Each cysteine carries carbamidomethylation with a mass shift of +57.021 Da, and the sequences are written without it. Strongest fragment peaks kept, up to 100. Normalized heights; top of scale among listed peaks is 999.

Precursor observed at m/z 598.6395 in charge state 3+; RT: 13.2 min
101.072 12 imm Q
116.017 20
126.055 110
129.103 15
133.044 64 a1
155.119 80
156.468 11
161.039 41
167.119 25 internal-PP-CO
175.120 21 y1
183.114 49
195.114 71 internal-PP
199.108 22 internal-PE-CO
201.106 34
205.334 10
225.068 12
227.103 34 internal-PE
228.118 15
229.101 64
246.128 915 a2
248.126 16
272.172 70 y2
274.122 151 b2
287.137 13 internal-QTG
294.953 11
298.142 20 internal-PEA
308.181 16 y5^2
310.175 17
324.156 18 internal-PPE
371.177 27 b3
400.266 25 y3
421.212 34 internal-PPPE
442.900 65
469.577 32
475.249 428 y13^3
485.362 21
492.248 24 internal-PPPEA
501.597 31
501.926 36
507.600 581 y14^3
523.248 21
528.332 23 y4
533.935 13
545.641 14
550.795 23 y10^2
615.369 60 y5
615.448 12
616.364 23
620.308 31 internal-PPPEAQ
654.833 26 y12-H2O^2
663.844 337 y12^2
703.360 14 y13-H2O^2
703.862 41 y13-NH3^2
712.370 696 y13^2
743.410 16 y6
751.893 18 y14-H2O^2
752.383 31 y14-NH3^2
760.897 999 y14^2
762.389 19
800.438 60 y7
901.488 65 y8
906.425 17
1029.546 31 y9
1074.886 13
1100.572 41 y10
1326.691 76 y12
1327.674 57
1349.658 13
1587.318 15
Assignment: CLPPPEAQTGQSQKPR
Est. probability: 99%
Intensity explained: 85%
Bond coverage: 13 of 15
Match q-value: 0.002
Organism: Mus musculus
Order not fixed by the main ion series: C1-L2, P5-E6

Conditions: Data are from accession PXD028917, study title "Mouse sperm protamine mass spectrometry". The biological source of the sample is Mus musculus. Conditions of this sample: material: sperm; extract: acid-extracted protein, gel band of protamine 1 and 2. Peptides were produced with trypsin as the protease. The instrument was Q Exactive.